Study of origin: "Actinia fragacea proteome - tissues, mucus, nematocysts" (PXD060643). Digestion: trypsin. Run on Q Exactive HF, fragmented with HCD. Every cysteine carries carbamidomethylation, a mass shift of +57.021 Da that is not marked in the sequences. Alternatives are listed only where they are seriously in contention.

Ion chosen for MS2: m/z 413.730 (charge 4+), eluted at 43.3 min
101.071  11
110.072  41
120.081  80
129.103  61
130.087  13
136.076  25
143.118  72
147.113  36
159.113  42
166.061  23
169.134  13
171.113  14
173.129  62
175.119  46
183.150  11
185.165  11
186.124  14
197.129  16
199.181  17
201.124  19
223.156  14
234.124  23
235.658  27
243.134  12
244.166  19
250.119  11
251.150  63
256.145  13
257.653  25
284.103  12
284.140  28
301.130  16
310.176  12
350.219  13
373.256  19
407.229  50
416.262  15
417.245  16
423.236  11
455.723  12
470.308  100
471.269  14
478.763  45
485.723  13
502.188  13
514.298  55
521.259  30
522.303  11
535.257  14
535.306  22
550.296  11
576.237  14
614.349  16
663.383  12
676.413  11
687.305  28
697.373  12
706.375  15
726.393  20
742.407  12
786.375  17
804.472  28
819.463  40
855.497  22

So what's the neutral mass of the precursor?
The value is 1650.891 Da, the product of (m/z − 1.00728) and 4.

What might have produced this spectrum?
{"RDDDGKPWVLPVVR": "99%"}

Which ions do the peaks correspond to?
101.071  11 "unassigned"
110.072  41 "unassigned"
120.081  80 "unassigned"
129.103  61 "unassigned"
130.087  13 "unassigned"
136.076  25 "unassigned"
143.118  72 "unassigned"
147.113  36 "unassigned"
159.113  42 "unassigned"
166.061  23 "unassigned"
169.134  13 "unassigned"
171.113  14 "unassigned"
173.129  62 "unassigned"
175.119  46 "y1+"
183.150  11 "unassigned"
185.165  11 "unassigned"
186.124  14 "unassigned"
197.129  16 "unassigned"
199.181  17 "unassigned"
201.124  19 "unassigned"
223.156  14 "unassigned"
234.124  23 "unassigned"
235.658  27 "y4++"
243.134  12 "unassigned"
244.166  19 "unassigned"
250.119  11 "unassigned"
251.150  63 "unassigned"
256.145  13 "unassigned"
257.653  25 "unassigned"
284.103  12 "unassigned"
284.140  28 "unassigned"
301.130  16 "unassigned"
310.176  12 "unassigned"
350.219  13 "unassigned"
373.256  19 "y3+"
407.229  50 "unassigned"
416.262  15 "unassigned"
417.245  16 "unassigned"
423.236  11 "unassigned"
455.723  12 "unassigned"
470.308  100 "y4+"
471.269  14 "unassigned"
478.763  45 "unassigned"
485.723  13 "b8++"
502.188  13 "b4+"
514.298  55 "unassigned"
521.259  30 "unassigned"
522.303  11 "unassigned"
535.257  14 "b9++"
535.306  22 "unassigned"
550.296  11 "unassigned"
576.237  14 "unassigned"
614.349  16 "unassigned"
663.383  12 "unassigned"
676.413  11 "unassigned"
687.305  28 "b6+"
697.373  12 "unassigned"
706.375  15 "unassigned"
726.393  20 "unassigned"
742.407  12 "unassigned"
786.375  17 "unassigned"
804.472  28 "unassigned"
819.463  40 "unassigned"
855.497  22 "unassigned"

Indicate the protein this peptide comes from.
Aspartate aminotransferase (LOC116291719, A0A6P8HQA5, Actinia tenebrosa), residues 43 to 56.

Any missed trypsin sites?
1 (after R1).

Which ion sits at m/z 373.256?
m/z 373.256, ion y3+, the last 3 residues (VVR), charge 1+.